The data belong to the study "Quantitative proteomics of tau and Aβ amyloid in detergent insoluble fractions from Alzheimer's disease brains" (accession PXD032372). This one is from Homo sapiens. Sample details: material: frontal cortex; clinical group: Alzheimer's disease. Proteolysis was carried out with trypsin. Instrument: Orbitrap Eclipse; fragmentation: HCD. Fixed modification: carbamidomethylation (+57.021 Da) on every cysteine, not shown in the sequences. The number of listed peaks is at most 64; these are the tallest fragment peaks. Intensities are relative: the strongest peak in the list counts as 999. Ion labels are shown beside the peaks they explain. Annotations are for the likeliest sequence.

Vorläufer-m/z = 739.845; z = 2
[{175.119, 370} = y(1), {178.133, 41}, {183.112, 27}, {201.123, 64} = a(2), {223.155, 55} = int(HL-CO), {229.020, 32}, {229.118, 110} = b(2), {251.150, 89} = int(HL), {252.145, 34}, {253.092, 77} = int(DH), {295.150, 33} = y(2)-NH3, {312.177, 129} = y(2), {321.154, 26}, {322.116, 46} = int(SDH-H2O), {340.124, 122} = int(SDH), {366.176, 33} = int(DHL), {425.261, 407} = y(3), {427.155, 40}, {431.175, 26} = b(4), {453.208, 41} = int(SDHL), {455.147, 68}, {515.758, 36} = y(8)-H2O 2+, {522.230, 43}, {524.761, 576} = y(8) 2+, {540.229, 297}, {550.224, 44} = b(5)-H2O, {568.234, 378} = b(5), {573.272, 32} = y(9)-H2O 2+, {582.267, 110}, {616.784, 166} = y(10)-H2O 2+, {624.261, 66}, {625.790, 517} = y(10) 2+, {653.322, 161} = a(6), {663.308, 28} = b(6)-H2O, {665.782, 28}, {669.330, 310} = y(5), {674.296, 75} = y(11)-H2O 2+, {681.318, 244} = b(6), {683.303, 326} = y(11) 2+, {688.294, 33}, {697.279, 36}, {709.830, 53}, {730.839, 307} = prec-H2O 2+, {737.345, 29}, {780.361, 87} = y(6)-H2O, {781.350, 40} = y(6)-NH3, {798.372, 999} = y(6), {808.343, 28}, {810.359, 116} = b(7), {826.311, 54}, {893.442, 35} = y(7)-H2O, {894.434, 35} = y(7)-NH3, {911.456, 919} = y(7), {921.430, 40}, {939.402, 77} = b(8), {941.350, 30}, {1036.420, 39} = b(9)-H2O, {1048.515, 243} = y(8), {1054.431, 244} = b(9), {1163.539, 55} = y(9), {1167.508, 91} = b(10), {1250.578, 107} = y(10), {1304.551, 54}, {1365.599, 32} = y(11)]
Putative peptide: LDSDHLEEDIHR
Confidence: 99%
Competing matches: none in contention
Formula: C61H95N19O24
Calculated monoisotopic mass: 1477.6797 Da
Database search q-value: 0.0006
Protein's organism: Homo sapiens
Observed mass: 1477.675 Da
Termini: one end was not made by the enzyme